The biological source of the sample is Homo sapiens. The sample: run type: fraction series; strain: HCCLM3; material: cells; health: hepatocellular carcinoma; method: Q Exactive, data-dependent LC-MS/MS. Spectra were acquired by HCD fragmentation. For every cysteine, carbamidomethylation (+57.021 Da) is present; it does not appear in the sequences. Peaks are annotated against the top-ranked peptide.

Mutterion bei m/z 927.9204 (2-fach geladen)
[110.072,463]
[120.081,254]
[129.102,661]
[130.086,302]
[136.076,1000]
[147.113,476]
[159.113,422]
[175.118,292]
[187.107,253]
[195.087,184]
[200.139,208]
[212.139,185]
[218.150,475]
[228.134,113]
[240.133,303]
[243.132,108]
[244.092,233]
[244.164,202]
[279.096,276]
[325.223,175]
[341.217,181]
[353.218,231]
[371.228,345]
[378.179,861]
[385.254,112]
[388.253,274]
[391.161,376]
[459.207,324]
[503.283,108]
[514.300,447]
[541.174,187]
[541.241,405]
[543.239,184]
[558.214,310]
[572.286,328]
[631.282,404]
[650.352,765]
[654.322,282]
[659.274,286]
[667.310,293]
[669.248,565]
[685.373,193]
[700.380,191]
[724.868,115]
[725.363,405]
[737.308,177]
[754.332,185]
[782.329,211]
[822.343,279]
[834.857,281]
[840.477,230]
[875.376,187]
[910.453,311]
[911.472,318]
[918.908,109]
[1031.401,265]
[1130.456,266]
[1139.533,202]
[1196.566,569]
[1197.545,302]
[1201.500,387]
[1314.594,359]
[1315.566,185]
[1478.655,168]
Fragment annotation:
- y1, 147.113
- y2, 218.150
- y3, 378.179
- y4, 541.241
- y5, 654.322
- y6, 725.363
- y10, 1139.533
- y11, 1196.566
- y12++, 667.310
- y15++, 834.857
- b2, 187.107
- b6, 659.274
- b10, 1031.401
- b11, 1130.456
- b12, 1201.500
- b13, 1314.594
- y1-H2O, 129.102
- y1-NH3, 130.086
- y2-H2O, 200.139
- a2, 159.113
- a6, 631.282
- precursor-H2O++, 918.908
- int. GH, 195.087
- int. GGE, 244.092
- int. YD, 279.096
- imm(H), 110.072
- imm(Y), 136.076
Likeliest peptide: SVYDGHGGEEVALYCAK
ID confidence: 0.99
PTMs: only the fixed ones; Monoisotopic mass: 1853.8254 Da; Mass error: +0.4 ppm; Share of listed intensity explained: 52%; Organism: Homo sapiens; Measured neutral mass: 1853.826 Da; Order not shown by the fragments: S1-V2, Y3-G5, G8-E10